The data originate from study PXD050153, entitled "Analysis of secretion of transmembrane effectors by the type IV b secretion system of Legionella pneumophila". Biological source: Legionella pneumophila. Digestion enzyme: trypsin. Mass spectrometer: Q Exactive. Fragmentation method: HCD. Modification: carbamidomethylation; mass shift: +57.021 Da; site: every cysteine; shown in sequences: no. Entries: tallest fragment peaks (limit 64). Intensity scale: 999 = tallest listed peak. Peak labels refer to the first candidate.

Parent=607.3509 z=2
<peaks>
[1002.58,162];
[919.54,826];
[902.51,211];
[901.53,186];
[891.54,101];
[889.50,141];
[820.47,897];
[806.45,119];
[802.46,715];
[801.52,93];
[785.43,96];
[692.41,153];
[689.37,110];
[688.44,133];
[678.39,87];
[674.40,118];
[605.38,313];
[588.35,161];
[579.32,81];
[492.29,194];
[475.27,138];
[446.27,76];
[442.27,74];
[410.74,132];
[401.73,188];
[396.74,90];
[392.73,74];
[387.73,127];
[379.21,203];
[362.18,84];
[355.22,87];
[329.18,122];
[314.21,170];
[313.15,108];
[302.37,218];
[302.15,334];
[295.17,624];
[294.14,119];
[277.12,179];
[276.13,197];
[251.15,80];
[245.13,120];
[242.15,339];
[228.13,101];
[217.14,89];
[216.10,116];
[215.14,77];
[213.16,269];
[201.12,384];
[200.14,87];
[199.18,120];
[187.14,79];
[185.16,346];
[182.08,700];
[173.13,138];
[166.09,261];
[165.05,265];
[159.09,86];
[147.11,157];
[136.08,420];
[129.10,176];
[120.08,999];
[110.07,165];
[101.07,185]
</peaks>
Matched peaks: a1 101.07, H immonium 110.07, Y immonium 136.08, LS-CO internal 173.13, y1 182.08, VL-CO internal 185.16, QV-CO internal 200.14, LS internal 201.12, VL internal 213.16, SQ internal 216.10, QV internal 228.13, b2 242.15, LH internal 251.15, y2 295.17, LLS internal 314.21, LSQ internal 329.18, b3-NH3 362.18, b3 379.21, b7-H2O(2+) 401.73, b7(2+) 410.74, LLSQ internal 442.27, b4-NH3 475.27, b4 492.29, b5-NH3 588.35, b5 605.38, b6-H2O 674.40, b6 692.41, b7-H2O 802.46, b7 820.47, a8 891.54, b8-H2O 901.53, b8-NH3 902.51, b8 919.54
Likeliest peptide: QLHLLSQVLY (prob. 99%)
Mods: none; Error: +0.5 ppm; Matched intensity: 64%; Cleavages seen: 8 of 9; Neutral mass: 1212.687 Da; Termini: one end was not made by the enzyme